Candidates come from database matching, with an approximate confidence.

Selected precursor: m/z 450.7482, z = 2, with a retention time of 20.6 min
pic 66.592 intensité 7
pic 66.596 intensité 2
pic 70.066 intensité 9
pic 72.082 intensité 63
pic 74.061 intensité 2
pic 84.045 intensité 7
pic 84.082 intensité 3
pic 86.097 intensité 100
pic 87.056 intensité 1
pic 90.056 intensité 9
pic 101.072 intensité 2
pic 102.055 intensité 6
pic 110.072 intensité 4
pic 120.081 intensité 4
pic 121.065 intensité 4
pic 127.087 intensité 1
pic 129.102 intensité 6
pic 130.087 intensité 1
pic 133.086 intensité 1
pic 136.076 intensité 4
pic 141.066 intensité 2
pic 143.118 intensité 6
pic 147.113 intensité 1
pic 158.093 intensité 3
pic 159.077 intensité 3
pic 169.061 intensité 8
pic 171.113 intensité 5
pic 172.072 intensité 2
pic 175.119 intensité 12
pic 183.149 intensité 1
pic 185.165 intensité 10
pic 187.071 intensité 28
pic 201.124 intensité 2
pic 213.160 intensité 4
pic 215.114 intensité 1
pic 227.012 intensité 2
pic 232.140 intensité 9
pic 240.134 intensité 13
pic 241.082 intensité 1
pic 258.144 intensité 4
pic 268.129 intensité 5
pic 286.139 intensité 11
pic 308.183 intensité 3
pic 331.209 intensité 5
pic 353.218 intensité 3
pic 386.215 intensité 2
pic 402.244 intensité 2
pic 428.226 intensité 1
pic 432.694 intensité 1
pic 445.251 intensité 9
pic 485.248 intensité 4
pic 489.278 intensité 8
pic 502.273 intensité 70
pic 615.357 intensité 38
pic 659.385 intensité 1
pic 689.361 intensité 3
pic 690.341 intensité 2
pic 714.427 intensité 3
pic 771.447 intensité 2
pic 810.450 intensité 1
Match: EGVLGNVGR
Estimated probability: 0.99
PTMs: none; Monoisotopic mass: 899.4825 Da; Matched intensity: 80%; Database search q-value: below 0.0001; Protein: Transcriptional regulator MrpC (mrpC, Q1D244); Precursor neutral mass: 899.482 Da
Peak identities:
* 175.119 = y1+
* 232.140 = y2+
* 331.209 = y3+
* 445.251 = y4+
* 502.273 = y5+
* 615.357 = y6+
* 308.183 = y6++
* 714.427 = y7+
* 771.447 = y8+
* 187.071 = b2+
* 286.139 = b3+
* 158.093 = y1-NH3+
* 215.114 = y2-NH3+
* 428.226 = y4-NH3+
* 485.248 = y5-NH3+
* 169.061 = b2-H2O+
* 268.129 = b3-H2O+
* 102.055 = a1+
* 159.077 = a2+
* 258.144 = a3+
* 143.118 = internal-LG-CO
* 171.113 = internal-LG
* 172.072 = internal-GN
* 185.165 = internal-VL-CO
* 213.160 = internal-VL
* 72.082 = immonium V
* 84.045 = immonium E-H2O
* 86.097 = immonium L/I
* 87.056 = immonium N

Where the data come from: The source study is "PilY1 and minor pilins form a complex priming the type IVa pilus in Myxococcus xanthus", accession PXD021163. The origin of the sample is Myxococcus xanthus DK 1622. The sample: strain: DK1622 derivative. Enzyme used for proteolysis: trypsin. The experiment used Q Exactive as its mass spectrometer.